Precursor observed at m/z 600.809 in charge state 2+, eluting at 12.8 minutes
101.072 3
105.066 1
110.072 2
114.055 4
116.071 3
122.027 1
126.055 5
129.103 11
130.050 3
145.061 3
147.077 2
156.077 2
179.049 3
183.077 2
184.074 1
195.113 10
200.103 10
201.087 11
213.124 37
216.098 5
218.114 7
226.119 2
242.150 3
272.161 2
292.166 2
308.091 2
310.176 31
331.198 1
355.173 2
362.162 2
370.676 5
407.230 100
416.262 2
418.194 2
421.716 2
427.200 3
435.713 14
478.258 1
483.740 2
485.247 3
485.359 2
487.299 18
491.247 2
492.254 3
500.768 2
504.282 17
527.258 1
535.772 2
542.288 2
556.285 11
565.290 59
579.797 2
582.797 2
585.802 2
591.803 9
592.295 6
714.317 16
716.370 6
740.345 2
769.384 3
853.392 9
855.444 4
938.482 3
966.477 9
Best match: [Acetyl]-ASQRNDRIQA (0.99)
Mods: acetylation on the N-terminus
Molecular formula: C47H81N19O18
Explained intensity: 31%
From protein: Alanine aminotransferase 1 (Gpt, Q8QZR5)
Precursor neutral mass: 1199.603 Da
Interpreted peaks:
487.299 y4
714.317 b6
435.713 b7++
201.087 b2
556.285 b9++
200.103 y2-H2O
853.392 b7-NH3
966.477 b8-NH3
591.803 precursor-H2O++
218.114 y2
592.295 precursor-NH3++
716.370 y6
114.055 b1
855.444 y7-NH3
485.247 b4
101.072 Imm-Q
427.200 b7-NH3++
492.254 b8++
535.772 y9-NH3++
183.077 b2-H2O
483.740 b8-NH3++
500.768 y8++
331.198 y3

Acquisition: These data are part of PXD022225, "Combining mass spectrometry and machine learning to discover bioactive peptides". Sample origin: Mus musculus. Recorded for this sample: material: liver; strain: C57BL/KS; genotype: Lepr db/+; health: lean control; time: age 15 weeks. No protease step here; the peptides were measured undigested. Fragmented by HCD.